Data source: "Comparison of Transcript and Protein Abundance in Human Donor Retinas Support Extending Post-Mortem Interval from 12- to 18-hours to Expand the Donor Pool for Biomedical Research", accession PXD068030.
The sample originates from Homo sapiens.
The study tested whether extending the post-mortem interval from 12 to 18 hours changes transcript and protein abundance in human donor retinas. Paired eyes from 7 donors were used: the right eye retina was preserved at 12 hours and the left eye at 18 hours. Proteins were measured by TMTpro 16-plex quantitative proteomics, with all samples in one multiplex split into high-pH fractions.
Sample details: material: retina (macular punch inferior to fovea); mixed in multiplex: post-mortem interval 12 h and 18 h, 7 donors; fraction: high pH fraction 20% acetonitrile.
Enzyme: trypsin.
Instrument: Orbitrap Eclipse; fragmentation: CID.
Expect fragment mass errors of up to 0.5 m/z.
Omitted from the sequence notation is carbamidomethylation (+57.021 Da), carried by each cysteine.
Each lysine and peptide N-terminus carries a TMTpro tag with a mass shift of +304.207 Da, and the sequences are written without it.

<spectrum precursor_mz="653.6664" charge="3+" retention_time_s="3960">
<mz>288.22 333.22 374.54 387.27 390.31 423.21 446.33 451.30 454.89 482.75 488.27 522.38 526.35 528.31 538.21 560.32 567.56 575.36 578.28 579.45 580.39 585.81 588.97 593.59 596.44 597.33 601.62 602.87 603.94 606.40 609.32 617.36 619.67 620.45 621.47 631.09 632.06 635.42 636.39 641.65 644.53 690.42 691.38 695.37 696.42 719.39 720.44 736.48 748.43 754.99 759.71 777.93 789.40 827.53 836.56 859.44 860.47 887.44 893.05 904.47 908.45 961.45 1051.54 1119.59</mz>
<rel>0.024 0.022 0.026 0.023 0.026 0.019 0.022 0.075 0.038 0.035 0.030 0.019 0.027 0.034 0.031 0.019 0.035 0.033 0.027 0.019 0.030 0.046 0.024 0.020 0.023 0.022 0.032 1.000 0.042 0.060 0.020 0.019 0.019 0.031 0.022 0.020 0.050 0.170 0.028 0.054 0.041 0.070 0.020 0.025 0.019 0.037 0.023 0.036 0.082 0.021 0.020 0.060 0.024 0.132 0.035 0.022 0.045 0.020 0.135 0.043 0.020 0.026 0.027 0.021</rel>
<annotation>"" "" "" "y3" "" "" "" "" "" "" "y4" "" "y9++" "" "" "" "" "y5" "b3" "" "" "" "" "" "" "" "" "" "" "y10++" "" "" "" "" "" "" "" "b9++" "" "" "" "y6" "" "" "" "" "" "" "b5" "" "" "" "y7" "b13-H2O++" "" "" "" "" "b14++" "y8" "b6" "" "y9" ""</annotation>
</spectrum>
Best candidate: SADAVCFDVDSTVIR, probability 90%
Chemical formula: C77[13C]7H136N20[15N]2O29S
Theoretical neutral mass: 1957.9740 Da
Mass error: +1.7 ppm
Share of listed intensity explained: 27%
Species: Homo sapiens
Termini: one end was not made by the enzyme
Order taken from the database: S1-D3, A4-V5, V13-I14